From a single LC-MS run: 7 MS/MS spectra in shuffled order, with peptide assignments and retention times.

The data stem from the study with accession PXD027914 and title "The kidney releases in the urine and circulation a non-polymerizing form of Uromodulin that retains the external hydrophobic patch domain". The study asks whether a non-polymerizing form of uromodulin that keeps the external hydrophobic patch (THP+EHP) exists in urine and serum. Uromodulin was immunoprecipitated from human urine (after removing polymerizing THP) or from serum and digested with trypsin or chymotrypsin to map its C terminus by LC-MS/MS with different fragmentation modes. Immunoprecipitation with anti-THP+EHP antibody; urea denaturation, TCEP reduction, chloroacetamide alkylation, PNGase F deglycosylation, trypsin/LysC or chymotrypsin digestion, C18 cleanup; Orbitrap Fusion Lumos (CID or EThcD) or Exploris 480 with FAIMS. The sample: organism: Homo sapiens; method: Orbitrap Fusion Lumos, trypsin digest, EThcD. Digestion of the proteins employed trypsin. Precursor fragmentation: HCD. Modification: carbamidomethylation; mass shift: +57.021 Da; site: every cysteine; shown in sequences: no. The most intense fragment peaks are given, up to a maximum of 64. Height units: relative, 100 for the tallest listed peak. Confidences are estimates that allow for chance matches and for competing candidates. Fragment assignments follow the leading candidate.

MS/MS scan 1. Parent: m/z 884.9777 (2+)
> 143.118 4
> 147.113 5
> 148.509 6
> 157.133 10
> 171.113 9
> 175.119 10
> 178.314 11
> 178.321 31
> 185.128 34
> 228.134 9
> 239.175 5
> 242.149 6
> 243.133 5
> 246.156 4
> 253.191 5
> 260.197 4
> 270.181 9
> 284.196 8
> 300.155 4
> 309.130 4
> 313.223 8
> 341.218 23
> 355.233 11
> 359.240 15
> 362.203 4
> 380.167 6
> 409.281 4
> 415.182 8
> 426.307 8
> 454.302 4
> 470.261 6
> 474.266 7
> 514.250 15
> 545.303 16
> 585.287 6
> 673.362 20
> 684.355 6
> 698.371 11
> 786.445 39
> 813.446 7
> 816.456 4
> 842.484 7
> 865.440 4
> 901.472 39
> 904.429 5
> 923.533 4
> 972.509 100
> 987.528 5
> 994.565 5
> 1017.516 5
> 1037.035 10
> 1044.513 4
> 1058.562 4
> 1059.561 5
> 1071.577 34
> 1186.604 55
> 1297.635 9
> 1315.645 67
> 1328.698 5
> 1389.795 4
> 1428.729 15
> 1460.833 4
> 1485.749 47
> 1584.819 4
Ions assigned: 175.119 (y1); 246.156 (y2); 359.240 (y3); 474.266 (y4); 545.303 (y5); 673.362 (y6); 786.445 (y7); 901.472 (y8); 972.509 (y9); 1071.577 (y10); 1186.604 (y11); 1315.645 (y12); 1428.729 (y13); 1485.749 (y14); 1584.819 (y15); 185.128 (b2); 284.196 (b3); 341.218 (b4); 454.302 (b5); 698.371 (b7); 585.287 (y11-NH3++); 1297.635 (y12-H2O); 157.133 (a2); 313.223 (a4); 426.307 (a5); 143.118 (int AV-CO); 171.113 (int AV); 228.134 (int AVG); 242.149 (int LQ); 243.133 (int LE); 270.181 (int VGL); 300.155 (int GLE); 415.182 (int GLED)
Putative IDs:
- IAVGLEDVADLQADLAR: confident
Retention time: 137.8 min

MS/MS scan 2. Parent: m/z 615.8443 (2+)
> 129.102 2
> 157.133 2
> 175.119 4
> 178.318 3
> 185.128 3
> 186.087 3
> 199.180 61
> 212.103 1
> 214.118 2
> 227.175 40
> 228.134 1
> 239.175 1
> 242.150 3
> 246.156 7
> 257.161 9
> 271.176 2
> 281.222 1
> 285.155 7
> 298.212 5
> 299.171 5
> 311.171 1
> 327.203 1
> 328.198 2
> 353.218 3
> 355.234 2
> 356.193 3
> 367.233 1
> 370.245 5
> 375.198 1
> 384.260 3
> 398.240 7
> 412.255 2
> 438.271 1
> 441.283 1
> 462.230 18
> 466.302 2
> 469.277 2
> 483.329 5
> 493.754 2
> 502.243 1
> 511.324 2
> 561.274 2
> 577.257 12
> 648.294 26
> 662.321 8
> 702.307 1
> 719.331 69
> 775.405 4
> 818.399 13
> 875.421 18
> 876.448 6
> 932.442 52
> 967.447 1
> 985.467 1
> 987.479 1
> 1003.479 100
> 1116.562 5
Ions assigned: 175.119 (y1); 561.274 (y5); 662.321 (y6); 775.405 (y7); 876.448 (y8); 227.175 (b2); 355.234 (b3); 987.479 (y9-NH3); 493.754 (y9-H2O++); 438.271 (b4-H2O); 199.180 (a2)
Putative IDs:
- LLQTITSNANR: confident
Likely interfering peptide: LLAGGVAADSEAR (2+), giving 246.156 (y2); 298.212 (b3); 375.198 (y3); 412.255 (b5); 462.230 (y4); 511.324 (b6); 577.257 (y5); 648.294 (y6); 719.331 (y7); 818.399 (y8); 875.421 (y9); 932.442 (y10); 1003.479 (y11); 1116.562 (y12)
Retention time: 37.7 min

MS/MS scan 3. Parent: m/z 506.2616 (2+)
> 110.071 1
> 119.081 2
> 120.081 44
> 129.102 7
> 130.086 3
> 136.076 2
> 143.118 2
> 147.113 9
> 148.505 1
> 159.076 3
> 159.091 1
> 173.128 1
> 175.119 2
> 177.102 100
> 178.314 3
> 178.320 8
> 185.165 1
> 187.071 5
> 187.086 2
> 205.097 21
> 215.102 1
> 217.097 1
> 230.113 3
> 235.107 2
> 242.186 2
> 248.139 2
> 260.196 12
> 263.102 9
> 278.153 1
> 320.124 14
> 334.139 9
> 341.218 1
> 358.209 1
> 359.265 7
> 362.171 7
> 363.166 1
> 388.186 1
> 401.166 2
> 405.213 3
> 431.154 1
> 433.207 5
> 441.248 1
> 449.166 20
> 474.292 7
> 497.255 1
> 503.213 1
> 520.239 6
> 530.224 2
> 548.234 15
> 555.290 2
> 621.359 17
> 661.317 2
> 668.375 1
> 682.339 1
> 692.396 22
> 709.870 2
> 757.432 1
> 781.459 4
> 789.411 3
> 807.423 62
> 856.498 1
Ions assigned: 147.113 (y1); 260.196 (y2); 359.265 (y3); 474.292 (y4); 621.359 (y5); 692.396 (y6); 807.423 (y7); 205.097 (b2); 320.124 (b3); 129.102 (y1-H2O); 130.086 (y1-NH3); 242.186 (y2-H2O); 789.411 (y7-H2O); 187.086 (b2-H2O); 177.102 (a2); 497.255 (parent-H2O++); 159.076 (int DA-CO); 187.071 (int DA); 215.102 (int DV); 235.107 (int FD-CO); 263.102 (int FD); 334.139 (int FDA); 362.171 (int FDV); 433.207 (int AFDV); 449.166 (int DAFD); 120.081 (imm. F)
Putative IDs:
- GFDAFDVIK: confident
Retention time: 96.6 min

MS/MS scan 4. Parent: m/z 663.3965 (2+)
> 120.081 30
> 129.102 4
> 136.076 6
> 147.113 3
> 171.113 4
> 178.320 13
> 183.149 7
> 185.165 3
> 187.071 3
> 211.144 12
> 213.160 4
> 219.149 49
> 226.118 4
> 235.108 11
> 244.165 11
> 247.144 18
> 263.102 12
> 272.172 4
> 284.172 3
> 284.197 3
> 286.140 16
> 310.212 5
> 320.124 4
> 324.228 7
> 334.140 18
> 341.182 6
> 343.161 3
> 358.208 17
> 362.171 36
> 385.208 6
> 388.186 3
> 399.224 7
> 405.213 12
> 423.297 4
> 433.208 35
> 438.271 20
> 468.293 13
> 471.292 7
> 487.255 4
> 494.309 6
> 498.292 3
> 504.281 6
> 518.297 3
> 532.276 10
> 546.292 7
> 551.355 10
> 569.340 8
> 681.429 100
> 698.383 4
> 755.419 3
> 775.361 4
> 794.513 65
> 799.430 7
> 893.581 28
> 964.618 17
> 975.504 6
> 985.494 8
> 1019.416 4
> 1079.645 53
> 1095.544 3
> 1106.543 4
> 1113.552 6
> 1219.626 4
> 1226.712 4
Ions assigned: 147.113 (y1); 244.165 (y2); 358.208 (y3); 471.292 (y4); 681.429 (y6); 794.513 (y7); 893.581 (y8); 964.618 (y9); 1079.645 (y10); 1226.712 (y11); 247.144 (b2); 362.171 (b3); 433.208 (b4); 532.276 (b5); 129.102 (y1-H2O); 341.182 (y3-NH3); 219.149 (a2); 405.213 (a4); 504.281 (a5); 171.113 (int AV); 183.149 (int LP-CO); 185.165 (int VL-CO); 187.071 (int DA); 211.144 (int LP); 213.160 (int VL); 235.108 (int FD-CO); 263.102 (int FD); 284.197 (int AVL); 286.140 (int DAV); 310.212 (int VLP); 324.228 (int LPL); 334.140 (int FDA); 399.224 (int DAVL); 423.297 (int VLPL); 438.271 (int PLLN); 120.081 (imm. F)
Putative IDs:
- VFDAVLPLLNPK: confident
Likely interfering peptide: EFRQDNNDTPLVLMGYFNPIHK (4+), giving 284.172 (y2); 494.309 (y4); 755.419 (y6); 975.504 (y8); 1019.416 (b8); 1106.543 (y9); 1219.626 (y10)
Retention time: 129.4 min

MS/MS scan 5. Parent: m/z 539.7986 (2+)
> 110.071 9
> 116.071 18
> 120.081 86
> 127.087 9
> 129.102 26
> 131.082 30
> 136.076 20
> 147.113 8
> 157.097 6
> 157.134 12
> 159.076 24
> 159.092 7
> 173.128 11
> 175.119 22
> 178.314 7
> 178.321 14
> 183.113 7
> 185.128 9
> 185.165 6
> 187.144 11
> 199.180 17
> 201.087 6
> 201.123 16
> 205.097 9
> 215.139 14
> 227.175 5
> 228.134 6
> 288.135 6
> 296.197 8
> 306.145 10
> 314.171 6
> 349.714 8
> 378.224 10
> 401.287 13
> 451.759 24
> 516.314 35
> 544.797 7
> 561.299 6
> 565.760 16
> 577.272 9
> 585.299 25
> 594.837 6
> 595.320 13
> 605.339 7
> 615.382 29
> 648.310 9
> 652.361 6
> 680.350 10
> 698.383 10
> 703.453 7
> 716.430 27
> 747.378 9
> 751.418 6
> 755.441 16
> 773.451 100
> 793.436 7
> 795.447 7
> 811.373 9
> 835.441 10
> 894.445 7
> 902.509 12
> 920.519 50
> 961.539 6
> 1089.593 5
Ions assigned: 175.119 (y1); 401.287 (y3); 516.314 (y4); 615.382 (y5); 716.430 (y6); 773.451 (y7); 920.519 (y8); 159.076 (b2); 306.145 (b3); 349.714 (y6-H2O++); 755.441 (y7-H2O); 378.224 (y7-H2O++); 902.509 (y8-H2O); 451.759 (y8-H2O++); 288.135 (b3-H2O); 131.082 (a2); 173.128 (int TV-CO); 183.113 (int TV-H2O); 199.180 (int LL-CO); 201.123 (int TV); 205.097 (int FG); 227.175 (int LL); 120.081 (imm. F)
Putative IDs:
- SAFGTVDLLR: confident
Retention time: 85.9 min

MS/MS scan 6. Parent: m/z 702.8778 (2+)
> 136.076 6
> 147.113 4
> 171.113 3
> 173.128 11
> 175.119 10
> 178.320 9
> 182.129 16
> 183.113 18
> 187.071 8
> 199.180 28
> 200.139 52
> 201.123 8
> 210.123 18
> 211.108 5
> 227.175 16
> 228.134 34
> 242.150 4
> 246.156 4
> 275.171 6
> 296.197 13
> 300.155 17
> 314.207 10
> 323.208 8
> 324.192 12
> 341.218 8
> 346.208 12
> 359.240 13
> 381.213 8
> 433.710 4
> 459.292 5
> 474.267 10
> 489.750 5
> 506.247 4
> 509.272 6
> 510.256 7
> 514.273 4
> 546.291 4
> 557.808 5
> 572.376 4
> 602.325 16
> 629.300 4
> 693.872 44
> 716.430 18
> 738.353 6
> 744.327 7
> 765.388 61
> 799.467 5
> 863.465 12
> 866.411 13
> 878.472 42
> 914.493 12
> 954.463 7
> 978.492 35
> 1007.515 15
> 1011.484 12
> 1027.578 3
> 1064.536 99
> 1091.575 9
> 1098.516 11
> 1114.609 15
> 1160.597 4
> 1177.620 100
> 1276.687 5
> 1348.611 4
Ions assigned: 175.119 (y1); 246.156 (y2); 359.240 (y3); 474.267 (y4); 602.325 (y5); 765.388 (y6); 878.472 (y7); 1007.515 (y8); 1064.536 (y9); 1177.620 (y10); 1276.687 (y11); 228.134 (b2); 341.218 (b3); 1160.597 (y10-NH3); 210.123 (b2-H2O); 211.108 (b2-NH3); 323.208 (b3-H2O); 324.192 (b3-NH3); 381.213 (b4-NH3); 509.272 (b5-H2O); 510.256 (b5-NH3); 200.139 (a2); 693.872 (parent-H2O++); 171.113 (int IG); 187.071 (int GE); 300.155 (int IGE); 136.076 (imm. Y)
Putative IDs:
- QVIGEIYQDLAR: confident
Likely interfering peptide: LLSLDM(ox)GSLIAGAK (2+), giving 147.113 (y1); 227.175 (b2); 275.171 (y3); 314.207 (b3); 346.208 (y4); 459.292 (y5); 572.376 (y6); 716.430 (y8); 863.465 (y9); 978.492 (y10); 1091.575 (y11)
Retention time: 96.4 min

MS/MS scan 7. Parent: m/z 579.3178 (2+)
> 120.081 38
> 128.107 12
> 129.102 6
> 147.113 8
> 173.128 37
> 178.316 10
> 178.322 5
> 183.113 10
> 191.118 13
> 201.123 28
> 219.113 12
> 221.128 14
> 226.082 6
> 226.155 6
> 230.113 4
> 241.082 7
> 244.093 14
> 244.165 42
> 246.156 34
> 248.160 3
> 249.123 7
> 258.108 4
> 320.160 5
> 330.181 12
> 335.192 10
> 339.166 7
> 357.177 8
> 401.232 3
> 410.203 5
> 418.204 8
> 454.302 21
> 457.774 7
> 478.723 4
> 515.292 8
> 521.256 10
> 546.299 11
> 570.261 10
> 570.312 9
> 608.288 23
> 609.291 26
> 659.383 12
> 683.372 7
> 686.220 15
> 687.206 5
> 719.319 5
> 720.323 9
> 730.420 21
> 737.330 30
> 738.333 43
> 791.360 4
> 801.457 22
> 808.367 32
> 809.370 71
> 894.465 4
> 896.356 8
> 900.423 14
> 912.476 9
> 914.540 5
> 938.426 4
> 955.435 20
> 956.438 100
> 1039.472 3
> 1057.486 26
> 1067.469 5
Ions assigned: 246.156 (y2); 418.204 (y4); 546.299 (y5); 659.383 (y6); 730.420 (y7); 801.457 (y8); 401.232 (y8++); 914.540 (y9); 457.774 (y9++); 244.093 (b2); 357.177 (b3); 912.476 (b9); 226.082 (b2-H2O); 339.166 (b3-H2O); 410.203 (b4-H2O); 894.465 (b9-H2O); 570.312 (parent-H2O++)
Putative IDs:
- ENLAALKGDAR: confident
Retention time: 19.9 min